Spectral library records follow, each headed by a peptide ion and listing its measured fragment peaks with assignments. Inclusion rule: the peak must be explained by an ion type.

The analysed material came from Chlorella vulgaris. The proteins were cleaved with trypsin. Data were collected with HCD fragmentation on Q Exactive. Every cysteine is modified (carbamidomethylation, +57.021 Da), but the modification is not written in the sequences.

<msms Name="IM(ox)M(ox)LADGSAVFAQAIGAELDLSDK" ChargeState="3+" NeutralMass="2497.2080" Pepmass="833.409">
<ms2>
<Peak x="101.071" relInt="13" ann="imm. Q"/>
<Peak x="102.055" relInt="9" ann="imm. E"/>
<Peak x="120.081" relInt="100" ann="imm. F"/>
<Peak x="129.102" relInt="20" ann="y1-H2O"/>
<Peak x="130.086" relInt="4" ann="y1-NH3"/>
<Peak x="147.113" relInt="12" ann="y1"/>
<Peak x="172.108" relInt="4" ann="int. AQ-CO"/>
<Peak x="191.118" relInt="4" ann="int. FA-CO"/>
<Peak x="200.102" relInt="16" ann="int. AQ"/>
<Peak x="201.124" relInt="10" ann="int. LS"/>
<Peak x="219.113" relInt="11" ann="int. FA"/>
<Peak x="242.149" relInt="9" ann="int. AIG"/>
<Peak x="244.092" relInt="5" ann="int. ADG"/>
<Peak x="258.108" relInt="4" ann="int. GAE"/>
<Peak x="261.127" relInt="12" ann="b2"/>
<Peak x="271.140" relInt="4" ann="int. AQA"/>
<Peak x="347.171" relInt="12" ann="int. FAQ"/>
<Peak x="349.173" relInt="19" ann="y3"/>
<Peak x="408.160" relInt="5" ann="b3"/>
<Peak x="462.254" relInt="10" ann="y4"/>
<Peak x="577.282" relInt="9" ann="y5"/>
<Peak x="690.366" relInt="12" ann="y6"/>
<Peak x="819.407" relInt="14" ann="y7"/>
<Peak x="890.435" relInt="5" ann="y8"/>
<Peak x="904.385" relInt="13" ann="b9-H2O"/>
<Peak x="922.409" relInt="15" ann="b9"/>
<Peak x="947.468" relInt="56" ann="y9"/>
<Peak x="1021.466" relInt="21" ann="b10"/>
<Peak x="1060.552" relInt="25" ann="y10"/>
<Peak x="1131.591" relInt="18" ann="y11"/>
<Peak x="1330.680" relInt="4" ann="y13"/>
</ms2>
</msms>
Certainty: secure, 99%

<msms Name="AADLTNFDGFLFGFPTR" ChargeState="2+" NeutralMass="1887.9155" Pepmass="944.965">
<ms2>
<Peak x="115.087" relInt="17" ann="a2"/>
<Peak x="120.081" relInt="21" ann="imm. F"/>
<Peak x="143.081" relInt="34" ann="b2"/>
<Peak x="175.119" relInt="19" ann="y1"/>
<Peak x="197.128" relInt="6" ann="int. LT-H2O"/>
<Peak x="199.107" relInt="6" ann="int. PT"/>
<Peak x="201.123" relInt="19" ann="int. DL-CO"/>
<Peak x="215.139" relInt="8" ann="int. LT"/>
<Peak x="216.098" relInt="9" ann="int. TN"/>
<Peak x="229.117" relInt="10" ann="int. DL"/>
<Peak x="258.108" relInt="100" ann="b3"/>
<Peak x="262.118" relInt="7" ann="int. NF"/>
<Peak x="312.154" relInt="13" ann="int. DLT-H2O"/>
<Peak x="320.124" relInt="5" ann="int. FDG"/>
<Peak x="330.165" relInt="9" ann="int. DLT"/>
<Peak x="343.197" relInt="18" ann="a4"/>
<Peak x="356.191" relInt="23" ann="y3-NH3"/>
<Peak x="371.194" relInt="9" ann="b4"/>
<Peak x="373.219" relInt="80" ann="y3"/>
<Peak x="401.202" relInt="5" ann="int. ADLT"/>
<Peak x="454.231" relInt="8" ann="b5-H2O"/>
<Peak x="472.240" relInt="10" ann="b5"/>
<Peak x="520.286" relInt="14" ann="y4"/>
<Peak x="569.256" relInt="5" ann="b6-NH3"/>
<Peak x="577.309" relInt="48" ann="y5"/>
<Peak x="724.378" relInt="42" ann="y6"/>
<Peak x="733.353" relInt="6" ann="b7"/>
<Peak x="837.463" relInt="32" ann="y7"/>
<Peak x="984.529" relInt="13" ann="y8"/>
<Peak x="1041.551" relInt="69" ann="y9"/>
<Peak x="1156.577" relInt="63" ann="y10"/>
<Peak x="1303.648" relInt="35" ann="y11"/>
<Peak x="1400.660" relInt="6" ann="y12-NH3"/>
<Peak x="1417.690" relInt="41" ann="y12"/>
<Peak x="1518.734" relInt="30" ann="y13"/>
<Peak x="1519.738" relInt="33" ann="y13 M+1"/>
</ms2>
</msms>
Certainty: secure, 99%

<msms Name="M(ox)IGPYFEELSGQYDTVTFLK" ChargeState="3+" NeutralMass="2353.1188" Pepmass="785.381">
<ms2>
<Peak x="101.071" relInt="30" ann="imm. Q"/>
<Peak x="102.055" relInt="83" ann="imm. E"/>
<Peak x="120.081" relInt="100" ann="imm. F"/>
<Peak x="129.102" relInt="25" ann="y1-H2O"/>
<Peak x="130.087" relInt="22" ann="y1-NH3"/>
<Peak x="136.076" relInt="77" ann="imm. Y"/>
<Peak x="145.061" relInt="30" ann="int. SG"/>
<Peak x="147.113" relInt="39" ann="y1"/>
<Peak x="155.082" relInt="15" ann="int. GP"/>
<Peak x="173.129" relInt="15" ann="int. LS-CO"/>
<Peak x="183.113" relInt="10" ann="int. LS-H2O"/>
<Peak x="186.088" relInt="29" ann="int. GQ"/>
<Peak x="197.128" relInt="10" ann="b2-CH4SO"/>
<Peak x="201.124" relInt="22" ann="int. LS"/>
<Peak x="221.128" relInt="11" ann="int. TF-CO"/>
<Peak x="233.131" relInt="78" ann="a2"/>
<Peak x="241.081" relInt="16" ann="int. EE-H2O"/>
<Peak x="249.123" relInt="21" ann="int. TF"/>
<Peak x="259.092" relInt="21" ann="int. EE"/>
<Peak x="260.197" relInt="34" ann="y2"/>
<Peak x="261.126" relInt="43" ann="b2"/>
<Peak x="273.119" relInt="25" ann="int. SGQ"/>
<Peak x="277.118" relInt="17" ann="int. FE"/>
<Peak x="318.147" relInt="34" ann="b3"/>
<Peak x="406.163" relInt="15" ann="int. FEE"/>
<Peak x="407.265" relInt="41" ann="y3"/>
<Peak x="508.313" relInt="62" ann="y4"/>
<Peak x="537.232" relInt="10" ann="int. PYFE"/>
<Peak x="578.262" relInt="35" ann="b5"/>
<Peak x="607.381" relInt="22" ann="y5"/>
<Peak x="666.275" relInt="19" ann="int. PYFEE"/>
<Peak x="697.334" relInt="10" ann="a6"/>
<Peak x="708.429" relInt="42" ann="y6"/>
<Peak x="725.334" relInt="38" ann="b6"/>
<Peak x="790.374" relInt="13" ann="b7-CH4SO"/>
<Peak x="823.456" relInt="70" ann="y7"/>
<Peak x="836.368" relInt="14" ann="b7-H2O"/>
<Peak x="854.374" relInt="35" ann="b7"/>
<Peak x="919.414" relInt="19" ann="b8-CH4SO"/>
<Peak x="965.406" relInt="10" ann="b8-H2O"/>
<Peak x="983.419" relInt="66" ann="b8"/>
<Peak x="986.524" relInt="64" ann="y8"/>
<Peak x="1096.508" relInt="11" ann="b9"/>
<Peak x="1171.599" relInt="41" ann="y10"/>
<Peak x="1258.632" relInt="48" ann="y11"/>
</ms2>
</msms>
Certainty: secure, 99%